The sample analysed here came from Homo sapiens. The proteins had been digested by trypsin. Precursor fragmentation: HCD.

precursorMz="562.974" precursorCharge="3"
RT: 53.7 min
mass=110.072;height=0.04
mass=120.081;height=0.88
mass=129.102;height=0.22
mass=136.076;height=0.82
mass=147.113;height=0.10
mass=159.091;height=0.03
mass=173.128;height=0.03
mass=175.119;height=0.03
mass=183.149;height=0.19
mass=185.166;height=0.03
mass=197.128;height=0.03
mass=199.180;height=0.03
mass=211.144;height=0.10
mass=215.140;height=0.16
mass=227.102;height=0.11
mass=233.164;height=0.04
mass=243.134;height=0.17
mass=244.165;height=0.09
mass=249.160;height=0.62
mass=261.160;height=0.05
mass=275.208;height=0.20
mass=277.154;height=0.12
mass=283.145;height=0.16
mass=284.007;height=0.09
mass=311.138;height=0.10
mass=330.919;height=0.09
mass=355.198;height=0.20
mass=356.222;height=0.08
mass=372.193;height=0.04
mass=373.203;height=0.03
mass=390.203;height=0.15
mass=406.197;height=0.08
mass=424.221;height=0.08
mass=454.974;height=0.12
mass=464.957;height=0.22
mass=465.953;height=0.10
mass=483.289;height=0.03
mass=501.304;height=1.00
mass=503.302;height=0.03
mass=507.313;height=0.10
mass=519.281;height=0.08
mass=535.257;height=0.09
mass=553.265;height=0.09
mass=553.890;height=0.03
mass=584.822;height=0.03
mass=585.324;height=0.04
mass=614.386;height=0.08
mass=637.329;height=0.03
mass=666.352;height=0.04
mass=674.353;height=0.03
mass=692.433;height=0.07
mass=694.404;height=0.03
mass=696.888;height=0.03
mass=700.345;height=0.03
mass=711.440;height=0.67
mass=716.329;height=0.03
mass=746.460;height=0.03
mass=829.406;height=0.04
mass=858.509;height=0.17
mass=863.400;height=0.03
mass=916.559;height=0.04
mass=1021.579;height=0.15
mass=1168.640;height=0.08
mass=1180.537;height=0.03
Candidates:
1. YIELFYFPIPEKK (confidence 99%)
Mods: none; Elemental formula: C86H123N15O20; Monoisotopic mass: 1685.9069 Da; Explained intensity: 82%; Observed mass: 1685.900 Da
Peak assignments: 147.113 [y1], 275.208 [y2], 501.304 [y4], 614.386 [y5], 711.440 [y6], 356.222 [y6²⁺], 858.509 [y7], 1021.579 [y8], 1168.640 [y9], 584.822 [y9²⁺], 277.154 [b2], 406.197 [b3], 519.281 [b4], 666.352 [b5], 829.406 [b6], 129.102 [y1-H2O], 483.289 [y4-H2O], 696.888 [y11-H2O²⁺], 249.160 [a2], 183.149 [int PI-CO], 211.144 [int PI], 215.140 [int IE-CO], 227.102 [int PE], 233.164 [int LF-CO], 243.134 [int IE], 261.160 [int LF], 283.145 [int FY-CO], 311.138 [int FY], 355.198 [int PEK], 372.193 [int ELF-H2O], 390.203 [int ELF], 424.221 [int LFY], 553.265 [int ELFY], 120.081 [Imm-F], 136.076 [Imm-Y], 585.324 [y9²⁺+i]